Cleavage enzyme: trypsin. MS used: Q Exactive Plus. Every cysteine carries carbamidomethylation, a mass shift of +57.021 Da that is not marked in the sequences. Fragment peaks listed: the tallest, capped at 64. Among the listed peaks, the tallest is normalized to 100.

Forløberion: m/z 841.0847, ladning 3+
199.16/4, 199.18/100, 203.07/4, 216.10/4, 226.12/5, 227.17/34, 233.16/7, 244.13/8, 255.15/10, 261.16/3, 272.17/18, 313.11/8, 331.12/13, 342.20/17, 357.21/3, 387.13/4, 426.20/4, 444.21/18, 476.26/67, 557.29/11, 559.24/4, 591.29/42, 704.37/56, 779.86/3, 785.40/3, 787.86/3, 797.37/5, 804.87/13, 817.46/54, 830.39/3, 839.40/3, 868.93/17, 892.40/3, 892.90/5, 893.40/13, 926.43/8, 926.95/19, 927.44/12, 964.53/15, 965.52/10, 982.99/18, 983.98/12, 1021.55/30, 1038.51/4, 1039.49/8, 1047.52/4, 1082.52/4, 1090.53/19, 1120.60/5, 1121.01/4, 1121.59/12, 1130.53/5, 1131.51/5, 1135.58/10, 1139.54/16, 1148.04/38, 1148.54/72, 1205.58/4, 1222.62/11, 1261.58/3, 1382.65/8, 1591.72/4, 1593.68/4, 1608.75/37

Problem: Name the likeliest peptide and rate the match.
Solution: LIDSQLDKPECSNGFLLDGFPR
Probability: 99%

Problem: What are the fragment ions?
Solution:
  199.18 a2+
  203.07 int. DS
  216.10 int. SQ
  227.17 b2+
  233.16 int. FL-CO
  244.13 int. DK
  255.15 y2-NH3+
  261.16 int. FL
  272.17 y2+
  313.11 int. DSQ-H2O
  331.12 int. DSQ
  342.20 b3+
  357.21 int. LDK
  387.13 int. PEC
  444.21 int. IDSQ
  476.26 y4+
  557.29 b5+
  591.29 y5+
  704.37 y6+
  785.40 b7+
  804.87 y14++
  817.46 y7+
  868.93 y15++
  926.43 y16++
  964.53 y8+
  982.99 y17++
  1021.55 y9+
  1038.51 y18-NH3++
  1090.53 y19++
  1121.59 b10-H2O+
  1135.58 y10+
  1139.54 y20-NH3++
  1148.04 y20++
  1148.54 y20++ isotope
  1205.58 y11-NH3+
  1222.62 y11+
  1382.65 y12+
  1591.72 y14-NH3+
  1608.75 y14+

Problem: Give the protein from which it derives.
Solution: Adenylate kinase (Ak2, A0A9P0MT04), residues 88 to 109.